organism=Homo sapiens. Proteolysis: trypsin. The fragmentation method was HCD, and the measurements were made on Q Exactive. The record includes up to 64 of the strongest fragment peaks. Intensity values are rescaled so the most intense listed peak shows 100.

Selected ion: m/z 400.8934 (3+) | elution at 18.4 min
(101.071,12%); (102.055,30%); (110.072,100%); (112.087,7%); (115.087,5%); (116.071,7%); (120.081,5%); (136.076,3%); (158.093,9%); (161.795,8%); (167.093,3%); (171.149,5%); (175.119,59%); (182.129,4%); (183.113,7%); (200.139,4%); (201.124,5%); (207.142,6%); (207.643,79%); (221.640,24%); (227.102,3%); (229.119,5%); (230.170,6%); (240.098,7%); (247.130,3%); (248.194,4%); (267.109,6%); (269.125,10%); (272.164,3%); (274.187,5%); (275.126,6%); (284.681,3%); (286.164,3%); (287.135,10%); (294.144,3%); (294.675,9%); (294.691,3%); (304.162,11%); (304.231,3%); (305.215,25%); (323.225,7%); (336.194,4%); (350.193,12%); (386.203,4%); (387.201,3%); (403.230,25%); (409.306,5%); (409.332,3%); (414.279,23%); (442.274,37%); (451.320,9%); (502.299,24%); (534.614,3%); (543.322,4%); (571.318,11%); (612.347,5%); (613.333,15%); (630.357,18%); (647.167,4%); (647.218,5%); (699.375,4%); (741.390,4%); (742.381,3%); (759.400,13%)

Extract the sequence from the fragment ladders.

The neutral mass of the precursor (m/z 400.8934, 3+) is 1199.658 Da.

Here is the y series, read from the C-terminus and starting from water plus a proton (19.018):
y1 175.119: +156.101 = R
y2 304.162: +129.043 = E
y3 403.230: +99.068 = V
y4 502.299: +99.069 = V
y5 630.357: +128.058 = Q
y6 759.400: +129.043 = E
From the end of the y ladder to the whole peptide (MH+): 441.27 = H with the terminal +304.21

From a start of one proton (1.007), the b ions read from the N-terminal end:
b1 442.274: +441.267 = H with the terminal +304.21
b2 571.318: +129.044 = E
b3 699.375: +128.057 = Q

So the match is [TMTpro]-HEQVVER, and its mass works out to 1199.658 Da.

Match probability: 99%
Matched peaks: 175.119 (y1), 304.162 (y2), 403.230 (y3), 502.299 (y4), 630.357 (y5), 759.400 (y6), 442.274 (b1), 221.640 (b1²⁺), 571.318 (b2), 286.164 (b2²⁺), 699.375 (b3), 350.193 (b3²⁺), 158.093 (y1-NH3), 287.135 (y2-NH3), 386.203 (y3-NH3), 612.347 (y5-H2O), 613.333 (y5-NH3), 741.390 (y6-H2O), 742.381 (y6-NH3), 414.279 (a1), 543.322 (a2), 201.124 (VE-CO internal), 229.119 (VE internal), 101.071 (imm(Q)), 102.055 (imm(E)), 110.072 (imm(H)), 112.087 (imm(R-NH3)), 305.215 (cleaved tag)